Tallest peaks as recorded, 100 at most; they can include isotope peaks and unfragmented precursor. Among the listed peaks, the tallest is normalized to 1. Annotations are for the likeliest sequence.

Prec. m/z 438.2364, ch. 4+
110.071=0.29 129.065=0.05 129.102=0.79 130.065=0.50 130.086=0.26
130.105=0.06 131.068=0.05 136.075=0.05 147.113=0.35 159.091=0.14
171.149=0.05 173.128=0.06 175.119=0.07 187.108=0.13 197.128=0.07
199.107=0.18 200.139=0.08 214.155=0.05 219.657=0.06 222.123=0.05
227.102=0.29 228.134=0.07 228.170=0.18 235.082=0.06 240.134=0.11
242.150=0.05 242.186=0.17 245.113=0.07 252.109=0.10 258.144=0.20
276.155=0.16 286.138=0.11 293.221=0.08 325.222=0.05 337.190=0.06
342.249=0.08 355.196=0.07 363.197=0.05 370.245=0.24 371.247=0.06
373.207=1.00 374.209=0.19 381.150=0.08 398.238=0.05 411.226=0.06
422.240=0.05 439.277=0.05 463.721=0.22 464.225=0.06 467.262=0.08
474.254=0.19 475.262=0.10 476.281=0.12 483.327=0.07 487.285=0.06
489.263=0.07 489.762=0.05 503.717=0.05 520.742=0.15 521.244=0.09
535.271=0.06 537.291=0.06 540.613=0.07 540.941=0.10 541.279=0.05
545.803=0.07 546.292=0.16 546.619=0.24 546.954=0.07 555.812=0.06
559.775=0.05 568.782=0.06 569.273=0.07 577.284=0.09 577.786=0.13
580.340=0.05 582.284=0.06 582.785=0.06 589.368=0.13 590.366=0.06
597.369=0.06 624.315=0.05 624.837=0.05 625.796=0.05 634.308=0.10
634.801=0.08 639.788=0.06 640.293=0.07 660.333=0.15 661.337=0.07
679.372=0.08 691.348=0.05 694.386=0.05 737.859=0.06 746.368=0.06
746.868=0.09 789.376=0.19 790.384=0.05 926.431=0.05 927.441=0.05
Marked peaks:
immonium H 110.071
y1-H2O 129.102
y1-NH3 130.086
y1-H2O+i 130.105
y1 147.113
immonium W 159.091
y3^2 187.108
internal-TP 199.107
internal-LN-CO 200.139
internal-QL-CO 214.155
internal-PE 227.102
internal-LN 228.134
internal-QL 242.150
b2 242.186
internal-NH 252.109
y2-H2O 258.144
y2 276.155
a3 342.249
y3-H2O 355.196
b3 370.245
b3+i 371.247
y3 373.207
y3+i 374.209
internal-NHE 381.150
y7^2 463.721
y7^2+i 464.225
y4 474.254
b4 483.327
y8^2 520.742
y8^2+i 521.244
b9-NH3^2 537.291
b9^2 545.803
y9^2 577.284
y9^2+i 577.786
b5-NH3 580.340
b5 597.369
y10-NH3^2 625.796
y10^2 634.308
y5 660.333
y5+i 661.337
y12-NH3^2 746.368
y12-NH3^2+i 746.868
y6 789.376
y6+i 790.384
y7 926.431
y7+i 927.441
Top candidate: LKQLNLNHEWTPEK (99%)
Mods: none
Error: -2.6 ppm
Matched intensity: 62%
Protein's organism: Homo sapiens
Stretches of unproven order: L1-K2

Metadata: Organism of origin: Homo sapiens. Digestion of the proteins employed trypsin. Which fragmentation method? HCD.